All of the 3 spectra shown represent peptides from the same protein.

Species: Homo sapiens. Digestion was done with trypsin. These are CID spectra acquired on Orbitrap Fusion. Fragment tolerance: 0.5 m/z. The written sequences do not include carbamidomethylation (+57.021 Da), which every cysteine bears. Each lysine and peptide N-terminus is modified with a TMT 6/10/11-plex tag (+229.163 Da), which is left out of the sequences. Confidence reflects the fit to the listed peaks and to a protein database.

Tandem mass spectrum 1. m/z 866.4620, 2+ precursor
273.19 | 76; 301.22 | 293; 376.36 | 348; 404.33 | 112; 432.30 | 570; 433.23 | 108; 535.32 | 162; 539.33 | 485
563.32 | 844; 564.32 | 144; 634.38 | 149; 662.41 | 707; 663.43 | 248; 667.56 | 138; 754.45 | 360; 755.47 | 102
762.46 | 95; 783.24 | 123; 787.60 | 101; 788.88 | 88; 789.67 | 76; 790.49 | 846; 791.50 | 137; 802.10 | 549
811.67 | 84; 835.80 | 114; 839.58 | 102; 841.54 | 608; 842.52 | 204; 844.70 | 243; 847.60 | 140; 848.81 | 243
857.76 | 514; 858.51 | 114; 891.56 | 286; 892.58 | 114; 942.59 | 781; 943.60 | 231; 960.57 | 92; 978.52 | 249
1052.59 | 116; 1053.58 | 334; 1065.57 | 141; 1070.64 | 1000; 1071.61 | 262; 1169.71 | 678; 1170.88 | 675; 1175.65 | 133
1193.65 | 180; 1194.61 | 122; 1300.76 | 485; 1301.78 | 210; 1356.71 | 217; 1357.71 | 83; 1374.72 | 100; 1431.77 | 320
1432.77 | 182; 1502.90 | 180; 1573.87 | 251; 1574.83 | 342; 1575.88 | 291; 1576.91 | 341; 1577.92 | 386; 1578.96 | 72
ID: AMMVQTSSQYK - secure
Interpreted peaks:
1070.64: y7
790.49: b5
563.32: b3
942.59: y6
662.41: b4
1169.71: y8
841.54: y5
432.30: b2
857.76: p-H2O++
1300.76: y9
539.33: y2
754.45: y4
376.36: y1
1053.58: y7-NH3
1431.77: y10
301.22: b1
891.56: b6
1071.61: y7 isotope
978.52: b7
663.43: b4 isotope
943.60: y6 isotope
1356.71: b10
1301.78: y9 isotope
842.52: y5 isotope
1432.77: y10 isotope
1193.65: b9
535.32: a3
634.38: a4
564.32: b3 isotope
1065.57: b8
667.56: y3
791.50: b5 isotope
1175.65: b9-H2O
1194.61: b9 isotope
1052.59: y7-H2O
892.58: b6 isotope
404.33: a2
433.23: b2 isotope
755.47: y4 isotope
762.46: a5
960.57: b7-H2O
1357.71: b10 isotope
273.19: a1

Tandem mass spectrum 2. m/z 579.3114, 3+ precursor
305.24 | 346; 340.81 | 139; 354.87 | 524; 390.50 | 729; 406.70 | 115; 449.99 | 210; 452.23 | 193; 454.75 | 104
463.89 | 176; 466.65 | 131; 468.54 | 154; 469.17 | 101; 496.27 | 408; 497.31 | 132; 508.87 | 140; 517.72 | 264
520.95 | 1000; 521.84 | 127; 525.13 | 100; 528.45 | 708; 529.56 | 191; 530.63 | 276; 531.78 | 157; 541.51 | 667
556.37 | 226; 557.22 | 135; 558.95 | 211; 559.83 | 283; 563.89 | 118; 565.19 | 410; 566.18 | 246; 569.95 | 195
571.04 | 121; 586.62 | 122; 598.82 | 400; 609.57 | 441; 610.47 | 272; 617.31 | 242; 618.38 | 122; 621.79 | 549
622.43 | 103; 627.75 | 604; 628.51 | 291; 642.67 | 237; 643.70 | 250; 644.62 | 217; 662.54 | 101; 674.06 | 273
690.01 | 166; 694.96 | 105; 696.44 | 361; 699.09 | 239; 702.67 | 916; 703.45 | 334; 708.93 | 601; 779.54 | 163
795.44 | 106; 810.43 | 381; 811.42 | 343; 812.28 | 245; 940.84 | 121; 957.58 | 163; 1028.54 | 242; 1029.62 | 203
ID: EHIVAFNMLNYR - secure
Interpreted peaks:
520.95: b7++
390.50: b5++
354.87: b4++
609.57: b3
565.19: y4
496.27: b2
810.43: y6
696.44: y5
305.24: b3++
1028.54: y8
452.23: y3
463.89: b6++
957.58: y7
779.54: b5
497.31: b2 isotope
586.62: b8++

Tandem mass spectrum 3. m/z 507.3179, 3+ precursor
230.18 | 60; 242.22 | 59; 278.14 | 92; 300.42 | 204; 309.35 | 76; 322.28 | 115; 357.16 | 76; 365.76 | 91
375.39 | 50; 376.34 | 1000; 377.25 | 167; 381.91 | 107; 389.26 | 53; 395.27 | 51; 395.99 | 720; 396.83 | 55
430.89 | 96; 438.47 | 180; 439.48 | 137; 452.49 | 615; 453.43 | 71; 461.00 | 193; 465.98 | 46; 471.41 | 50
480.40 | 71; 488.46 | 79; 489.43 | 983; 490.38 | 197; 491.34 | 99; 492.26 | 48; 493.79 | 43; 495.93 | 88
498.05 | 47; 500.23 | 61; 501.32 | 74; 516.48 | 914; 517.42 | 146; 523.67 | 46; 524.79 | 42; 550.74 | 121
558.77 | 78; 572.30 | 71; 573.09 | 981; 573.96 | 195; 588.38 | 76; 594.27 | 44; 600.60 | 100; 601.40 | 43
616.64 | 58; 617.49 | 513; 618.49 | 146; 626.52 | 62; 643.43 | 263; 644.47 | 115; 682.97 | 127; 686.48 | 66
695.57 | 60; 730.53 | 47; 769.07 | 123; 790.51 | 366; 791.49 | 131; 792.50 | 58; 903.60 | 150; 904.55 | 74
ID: HLYFLQLK - secure
Interpreted peaks:
376.34: y1
489.43: y2
573.09: b7++
516.48: b6++
395.99: b4++
452.49: b5++
617.49: y3
790.51: b4
643.43: b3
490.38: y2 isotope
377.25: y1 isotope
903.60: b5
618.49: y3 isotope
791.49: b4 isotope
322.28: b3++
644.47: b3 isotope
365.76: y4++
309.35: y3++
904.55: b5 isotope
480.40: b2
471.41: y2-H2O
730.53: y4

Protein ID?
Tyrosine-protein phosphatase non-receptor type 3 (PTPN3, P26045).

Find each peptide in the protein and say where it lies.
HLYFLQLK (124-131), EHIVAFNMLNYR (281-292), AMMVQTSSQYK (882-892).

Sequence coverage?
31 of 913 amino acid residues (3%).